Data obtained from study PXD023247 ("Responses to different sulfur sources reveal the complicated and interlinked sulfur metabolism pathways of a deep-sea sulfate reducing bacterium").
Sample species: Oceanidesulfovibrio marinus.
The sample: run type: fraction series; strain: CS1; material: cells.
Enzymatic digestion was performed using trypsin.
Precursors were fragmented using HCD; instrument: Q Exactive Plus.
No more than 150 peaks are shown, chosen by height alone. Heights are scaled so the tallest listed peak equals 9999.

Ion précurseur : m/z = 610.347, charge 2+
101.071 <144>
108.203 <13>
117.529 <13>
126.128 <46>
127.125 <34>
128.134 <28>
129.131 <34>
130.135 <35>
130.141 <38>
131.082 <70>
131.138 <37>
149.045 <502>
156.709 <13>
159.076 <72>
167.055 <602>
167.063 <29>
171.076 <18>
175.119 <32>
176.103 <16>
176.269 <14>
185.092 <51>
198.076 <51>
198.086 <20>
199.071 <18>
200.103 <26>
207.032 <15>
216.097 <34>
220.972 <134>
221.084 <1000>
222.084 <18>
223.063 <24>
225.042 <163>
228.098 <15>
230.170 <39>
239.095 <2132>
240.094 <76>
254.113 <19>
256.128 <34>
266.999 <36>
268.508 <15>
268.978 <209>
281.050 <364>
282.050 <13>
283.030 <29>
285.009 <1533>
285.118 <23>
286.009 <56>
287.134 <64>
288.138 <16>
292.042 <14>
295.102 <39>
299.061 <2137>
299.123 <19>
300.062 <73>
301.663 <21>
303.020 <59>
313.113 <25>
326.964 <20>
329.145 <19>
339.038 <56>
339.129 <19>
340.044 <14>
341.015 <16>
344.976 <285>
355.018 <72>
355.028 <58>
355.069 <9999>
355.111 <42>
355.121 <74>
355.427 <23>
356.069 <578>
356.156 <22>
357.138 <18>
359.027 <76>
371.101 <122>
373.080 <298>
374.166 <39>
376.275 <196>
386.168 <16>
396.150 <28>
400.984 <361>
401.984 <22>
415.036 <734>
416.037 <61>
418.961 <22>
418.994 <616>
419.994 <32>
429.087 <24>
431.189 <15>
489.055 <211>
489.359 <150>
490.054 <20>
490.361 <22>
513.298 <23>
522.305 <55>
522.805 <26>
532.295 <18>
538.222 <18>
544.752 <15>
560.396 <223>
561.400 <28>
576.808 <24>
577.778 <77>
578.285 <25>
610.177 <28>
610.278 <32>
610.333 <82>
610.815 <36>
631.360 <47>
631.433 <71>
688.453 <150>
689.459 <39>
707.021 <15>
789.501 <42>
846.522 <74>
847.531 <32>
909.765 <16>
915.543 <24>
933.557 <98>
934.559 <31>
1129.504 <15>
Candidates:
#1 SAQSGTGAALK(tmt) (85%)
Modifications: a TMT 6/10/11-plex tag on K11
Chemical formula: C48[13C]4H91N14[15N]O18
Share of listed intensity explained: 7%
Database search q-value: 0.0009
Source protein: CoB--CoM heterodisulfide reductase iron-sulfur subunit A family protein (DQK91_00235, A0A6P1ZKR0)
Residues: 393-403
Protein's organism: Oceanidesulfovibrio marinus
Order taken from the database: S1-A2
Identified fragments:
- y(3), 560.396
- y(1), 376.275
- y(2), 489.359
- y(5), 688.453
- imm(Q), 101.071
- y(8), 933.557
- y(7), 846.522
- b(2), 159.076
- y(4), 631.433
- b(3), 287.134
- y(9)-H2O++, 522.305
- tag reporter, 126.128
- y(6), 789.501
- y(5) M+1, 689.459
- b(4), 374.166
- cleaved tag, 230.170
- tag reporter, 130.141
- tag reporter, 131.138
- tag reporter, 130.135
- tag reporter, 129.131
- tag reporter, 127.125
- y(7) M+1, 847.531
- y(8) M+1, 934.559
- tag reporter, 128.134
- y(3) M+1, 561.400
- y(9)-H2O++ M+1, 522.805
- y(8)-H2O, 915.543
- y(2) M+1, 490.361
- b(4)-H2O, 356.156
- b(4)-NH3, 357.138
- b(3) M+1, 288.138
- b(5), 431.189